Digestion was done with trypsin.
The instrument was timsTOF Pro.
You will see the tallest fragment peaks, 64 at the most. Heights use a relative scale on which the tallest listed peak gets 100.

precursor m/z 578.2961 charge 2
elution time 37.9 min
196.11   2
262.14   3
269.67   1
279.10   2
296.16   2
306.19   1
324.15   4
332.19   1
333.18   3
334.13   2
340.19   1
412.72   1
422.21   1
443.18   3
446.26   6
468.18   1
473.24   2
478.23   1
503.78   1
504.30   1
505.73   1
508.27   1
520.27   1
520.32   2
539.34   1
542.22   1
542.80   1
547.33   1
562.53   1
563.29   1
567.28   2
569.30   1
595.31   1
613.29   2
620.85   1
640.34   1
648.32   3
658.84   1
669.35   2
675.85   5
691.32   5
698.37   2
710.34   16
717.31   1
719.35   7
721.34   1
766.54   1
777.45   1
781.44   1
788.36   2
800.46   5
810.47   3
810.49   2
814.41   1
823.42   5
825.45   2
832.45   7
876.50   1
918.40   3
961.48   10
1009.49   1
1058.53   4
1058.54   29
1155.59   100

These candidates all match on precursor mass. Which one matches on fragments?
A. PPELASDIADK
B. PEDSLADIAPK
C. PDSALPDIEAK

A, that is, PPELASDIADK.

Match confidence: 99%
Ions assigned:
262.14: y2
446.26: y4
648.32: y6
719.35: y7
832.45: y8
961.48: y9
1058.54: y10
324.15: b3
508.27: b5
595.31: b6
710.34: b7
823.42: b8
1009.49: b10
296.16: a3
569.30: parent-H2O^2
1155.59: parent
613.29: int(PELASD)